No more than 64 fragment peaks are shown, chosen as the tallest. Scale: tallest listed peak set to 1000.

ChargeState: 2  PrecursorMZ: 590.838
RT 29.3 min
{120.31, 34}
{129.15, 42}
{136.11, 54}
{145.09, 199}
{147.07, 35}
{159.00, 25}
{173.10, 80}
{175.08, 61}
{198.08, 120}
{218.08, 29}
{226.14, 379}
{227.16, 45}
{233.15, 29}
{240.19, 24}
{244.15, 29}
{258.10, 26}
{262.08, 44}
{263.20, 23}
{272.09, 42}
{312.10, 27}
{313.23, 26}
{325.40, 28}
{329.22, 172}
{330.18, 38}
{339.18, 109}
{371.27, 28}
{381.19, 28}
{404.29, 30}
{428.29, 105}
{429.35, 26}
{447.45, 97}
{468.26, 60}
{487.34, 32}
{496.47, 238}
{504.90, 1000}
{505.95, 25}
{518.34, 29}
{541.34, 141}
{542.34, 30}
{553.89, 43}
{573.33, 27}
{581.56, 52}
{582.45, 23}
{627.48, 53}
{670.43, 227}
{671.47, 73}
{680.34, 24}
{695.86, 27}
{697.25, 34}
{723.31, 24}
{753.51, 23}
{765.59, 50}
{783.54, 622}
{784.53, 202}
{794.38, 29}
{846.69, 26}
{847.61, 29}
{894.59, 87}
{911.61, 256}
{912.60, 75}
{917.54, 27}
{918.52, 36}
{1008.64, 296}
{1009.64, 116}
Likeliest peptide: TAPQIELVGPR
Chance of being right: 50%
Could also be: TAPQLELVGPR, 50%
Neutral mass: 1179.661 Da
Annotation (top candidate):
y1 175.08
y2 272.09
y3 329.22
y4 428.29
y5 541.34
y6 670.43
y7 783.54
y8 911.61
y9 1008.64
y9++ 504.90
b2 173.10
b7 753.51
y8-NH3 894.59
y8-H2O++ 447.45
b4-NH3 381.19
a2 145.09
y4 isotope 429.35
y5 isotope 542.34
y6 isotope 671.47
y7 isotope 784.53
y8 isotope 912.60
y9 isotope 1009.64

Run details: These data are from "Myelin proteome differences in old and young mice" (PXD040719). The sample derives from Mus musculus. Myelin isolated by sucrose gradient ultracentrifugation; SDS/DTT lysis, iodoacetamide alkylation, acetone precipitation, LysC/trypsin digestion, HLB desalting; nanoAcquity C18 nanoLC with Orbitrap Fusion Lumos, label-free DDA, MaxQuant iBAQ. Conditions of this sample: strain: C57BL/6J; material: sciatic nerve myelin fraction (pooled nerves); extract: myelin isolated by sucrose gradient ultracentrifugation. Protease used: trypsin. Recorded with HCD fragmentation (instrument: Orbitrap Fusion Lumos). Fragment masses are of low resolution, good to about 0.5 m/z.